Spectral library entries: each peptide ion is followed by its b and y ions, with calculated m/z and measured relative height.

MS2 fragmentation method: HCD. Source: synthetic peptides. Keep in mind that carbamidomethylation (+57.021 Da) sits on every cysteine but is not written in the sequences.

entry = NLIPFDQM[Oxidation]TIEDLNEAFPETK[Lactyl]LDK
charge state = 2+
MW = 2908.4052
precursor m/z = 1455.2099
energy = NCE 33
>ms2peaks
[902.483, 100] = y_7
[228.134, 46] = b_2
[676.388, 34] = y_5
[1049.551, 21] = y_8
[262.140, 21] = y_2
[341.218, 20] = b_3
[147.113, 16] = y_1
[575.340, 16] = y_4
[1363.674, 15] = y_11
[1120.589, 14] = y_9
//

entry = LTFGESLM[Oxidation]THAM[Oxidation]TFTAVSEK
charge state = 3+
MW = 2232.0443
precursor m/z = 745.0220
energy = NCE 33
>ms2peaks
[363.187, 100] = y_3
[936.429, 81] = y_17²⁺
[215.139, 66] = b_2
[843.397, 44] = y_15²⁺
[147.113, 43] = y_1
[1009.964, 42] = y_18²⁺
[1100.529, 29] = y_10
[462.256, 27] = y_4
[743.339, 25] = y_13²⁺
[634.341, 25] = y_6
[533.293, 23] = y_5
[1029.492, 23] = y_9
[1237.588, 22] = y_11
[882.457, 21] = y_8
[1338.636, 20] = y_12
[895.423, 19] = b_8
[276.155, 18] = y_2
[669.822, 17] = y_12²⁺
[799.881, 16] = y_14²⁺
[781.409, 16] = y_7
[907.919, 14] = y_16²⁺
[996.471, 12] = b_9
[1060.487, 11] = y_19²⁺
[619.298, 10] = y_11²⁺
//

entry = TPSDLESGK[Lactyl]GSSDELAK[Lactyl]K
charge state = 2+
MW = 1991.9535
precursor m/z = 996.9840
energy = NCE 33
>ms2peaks
[401.167, 100] = b_4
[514.251, 55] = b_5
[643.293, 50] = b_6
[147.113, 29] = y_1
[1350.675, 29] = y_12
[199.108, 26] = b_2
[1479.717, 15] = y_13
//

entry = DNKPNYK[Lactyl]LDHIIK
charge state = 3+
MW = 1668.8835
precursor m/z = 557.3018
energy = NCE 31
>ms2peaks
[656.867, 100] = y_10²⁺
[147.113, 94] = y_1
[738.451, 75] = y_6
[260.197, 56] = y_2
[625.367, 31] = y_5
[230.077, 30] = b_2
[649.312, 29] = b_10²⁺
[720.914, 29] = y_11²⁺
[510.340, 28] = y_4
[938.567, 26] = y_7
[313.187, 20] = y_5²⁺
[705.854, 20] = b_11²⁺
[732.331, 18] = b_6
[569.268, 17] = b_5
[255.674, 13] = y_4²⁺
[373.281, 13] = y_3
[469.787, 13] = y_7²⁺
[187.144, 12] = y_3²⁺
[1101.630, 8] = y_8
[1160.558, 7] = b_9
[608.340, 6] = y_9²⁺
[1045.531, 5] = b_8
[580.783, 5] = b_9²⁺
[932.447, 3] = b_7
[369.729, 3] = y_6²⁺
[523.269, 2] = b_8²⁺
//

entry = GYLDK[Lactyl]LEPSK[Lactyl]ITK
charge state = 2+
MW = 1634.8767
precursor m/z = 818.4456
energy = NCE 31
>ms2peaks
[745.445, 100] = y_6
[874.488, 87] = y_7
[147.113, 72] = y_1
[221.092, 36] = b_2
[987.572, 29] = y_8
[248.160, 23] = y_2
[1187.688, 22] = y_9
[649.319, 21] = b_5
[361.245, 20] = y_3
[1415.799, 15] = y_11
[538.269, 14] = b_9²⁺
[334.176, 13] = b_3
[1302.715, 10] = y_10
[449.203, 7] = b_4
[561.361, 7] = y_4
[594.348, 4] = y_9²⁺
[1489.778, 1] = b_12
//

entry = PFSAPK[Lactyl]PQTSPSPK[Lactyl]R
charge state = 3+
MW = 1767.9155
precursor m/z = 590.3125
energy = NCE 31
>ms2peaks
[656.373, 100] = y_5
[175.119, 66] = y_1
[700.366, 38] = b_6
[844.452, 32] = y_7
[535.285, 32] = y_9²⁺
[743.405, 28] = y_6
[332.160, 26] = b_3
[403.198, 24] = b_4
[1069.564, 23] = y_9
[245.128, 23] = b_2
[472.288, 21] = y_3
[399.213, 16] = b_7²⁺
[328.690, 16] = y_5²⁺
[372.206, 15] = y_6²⁺
[350.687, 15] = b_6²⁺
[559.320, 14] = y_4
[375.235, 10] = y_2
[762.904, 6] = y_13²⁺
[972.511, 6] = y_8
[280.164, 6] = y_4²⁺
[500.250, 6] = b_5
[513.766, 6] = b_9²⁺
[719.388, 5] = y_12²⁺
[925.478, 3] = b_8
[463.243, 3] = b_8²⁺
[236.648, 3] = y_3²⁺
[605.809, 3] = b_11²⁺
[635.344, 2] = y_10²⁺
[1297.642, 2] = b_12
[1366.733, 2] = y_11
//

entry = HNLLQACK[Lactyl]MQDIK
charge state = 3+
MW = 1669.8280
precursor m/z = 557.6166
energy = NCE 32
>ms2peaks
[478.277, 100] = b_4
[365.193, 94] = b_3
[147.113, 94] = y_1
[634.323, 79] = y_5
[606.336, 75] = b_5
[834.439, 68] = y_6
[260.197, 63] = y_2
[677.373, 51] = b_6
[252.109, 36] = b_2
[503.282, 33] = y_4
[375.224, 28] = y_3
[239.642, 23] = b_4²⁺
[303.672, 20] = b_5²⁺
[339.190, 8] = b_6²⁺
[417.723, 7] = y_6²⁺
[497.738, 3] = y_7²⁺
[1168.560, 1] = b_9
[519.263, 1] = b_8²⁺
[1037.520, 1] = b_8
[837.404, 1] = b_7
[767.392, 1] = y_12²⁺
//

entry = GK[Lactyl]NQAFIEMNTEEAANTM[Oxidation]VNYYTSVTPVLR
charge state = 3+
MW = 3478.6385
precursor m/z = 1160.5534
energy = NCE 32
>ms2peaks
[484.324, 100] = y_4
[585.372, 45] = y_5
[1035.583, 43] = y_9
[872.520, 42] = y_8
[175.119, 37] = y_1
[1312.690, 28] = y_11
[718.352, 26] = b_6
[771.472, 26] = y_7
[258.145, 22] = b_2
[831.436, 20] = b_7
[288.203, 17] = y_2
[1205.562, 16] = b_10
[571.283, 11] = b_5
[1306.610, 11] = b_11
[1659.841, 10] = y_14
[684.440, 6] = y_6
[1198.647, 5] = y_10
[1820.812, 5] = b_16
[961.433, 5] = b_17²⁺
[500.246, 4] = b_4
[1435.652, 4] = b_12
[1498.668, 3] = b_26²⁺
//

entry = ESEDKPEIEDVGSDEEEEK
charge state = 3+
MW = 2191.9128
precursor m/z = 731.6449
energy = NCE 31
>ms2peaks
[922.364, 100] = y_8
[1136.459, 20] = y_10
[865.342, 16] = y_7
[778.310, 16] = y_6
[1172.495, 15] = b_10
[1021.432, 11] = y_9
[663.283, 10] = y_5
[405.198, 10] = y_3
[147.113, 9] = y_1
[276.155, 8] = y_2
[217.082, 7] = b_2
[815.342, 6] = b_7
[534.241, 5] = y_4
[511.220, 5] = y_9²⁺
[928.426, 4] = b_8
[686.299, 3] = b_6
[589.246, 2] = b_5
[988.926, 2] = y_17²⁺
[586.751, 2] = b_10²⁺
[1265.502, 2] = y_11
[1032.442, 1] = y_18²⁺
[802.844, 1] = y_14²⁺
[1604.681, 1] = y_14
[464.717, 1] = b_8²⁺
[866.892, 1] = y_15²⁺
[433.175, 1] = y_7²⁺
[754.318, 1] = y_13²⁺
[1057.468, 1] = b_9
[461.685, 1] = y_8²⁺
[346.124, 1] = b_3
[1328.585, 1] = b_12
[203.103, 1] = y_3²⁺
[529.238, 1] = b_9²⁺
//

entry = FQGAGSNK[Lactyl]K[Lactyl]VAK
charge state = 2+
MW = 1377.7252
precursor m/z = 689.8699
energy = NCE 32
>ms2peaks
[1103.605, 100] = y_10
[276.134, 59] = b_2
[975.547, 38] = y_8
[333.156, 34] = b_3
[218.150, 23] = y_2
[517.334, 15] = y_4
[147.113, 14] = y_1
[1046.584, 13] = y_9
[317.218, 13] = y_3
[918.525, 10] = y_7
[717.451, 9] = y_5
[831.493, 9] = y_6
[404.193, 4] = b_4
[523.796, 2] = y_9²⁺
[616.336, 2] = y_11²⁺
[488.277, 2] = y_8²⁺
[862.405, 2] = b_8
[552.306, 1] = y_10²⁺
[581.299, 1] = b_10²⁺
[459.766, 1] = y_7²⁺
[1231.664, 1] = y_11
[461.214, 1] = b_5
[416.250, 1] = y_6²⁺
[662.289, 1] = b_7
[1161.590, 1] = b_10
[1062.521, 1] = b_9
//